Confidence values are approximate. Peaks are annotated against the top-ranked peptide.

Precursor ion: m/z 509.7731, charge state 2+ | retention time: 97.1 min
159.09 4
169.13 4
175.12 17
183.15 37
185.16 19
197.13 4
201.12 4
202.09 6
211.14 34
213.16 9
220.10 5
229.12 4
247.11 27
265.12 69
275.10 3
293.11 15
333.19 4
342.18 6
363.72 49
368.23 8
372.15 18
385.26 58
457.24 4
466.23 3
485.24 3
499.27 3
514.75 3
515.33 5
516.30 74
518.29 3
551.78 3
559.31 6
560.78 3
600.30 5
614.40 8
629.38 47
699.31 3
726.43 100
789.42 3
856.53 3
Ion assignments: {"y1": 175.12, "y3": 385.26, "y4": 516.30, "y5": 629.38, "y6": 726.43, "y6++": 363.72, "b2": 293.11, "y3-NH3": 368.23, "y4-NH3": 499.27, "b2-H2O": 275.10, "b3-H2O": 372.15, "b4-H2O": 485.24, "a2": 265.12, "int(PL-CO)": 183.15, "int(PL)": 211.14, "int(PLM)": 342.18}
Peptide matches:
1. EYPLMPLR	99%
Modified residues: none
Elemental formula: C47H75N11O12S
Mass error: -0.1 ppm
Intensity explained: 79%
Cleavages seen: 5 of 7
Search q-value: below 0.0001
Organism: Aquifex aeolicus
Observed mass: 1017.532 Da

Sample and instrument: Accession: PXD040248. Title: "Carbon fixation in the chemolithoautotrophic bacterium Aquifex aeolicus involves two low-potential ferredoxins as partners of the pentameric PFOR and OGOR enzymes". The sample is from Aquifex aeolicus. Conditions of this sample: strain: VF5; material: cells; medium: SME mineral medium with thiosulfate under H2/CO2; time: late exponential phase; extract: total protein extract (5% SDS), S-Trap digestion. The digestion used trypsin. Spectra from Q Exactive, fragmentation method HCD.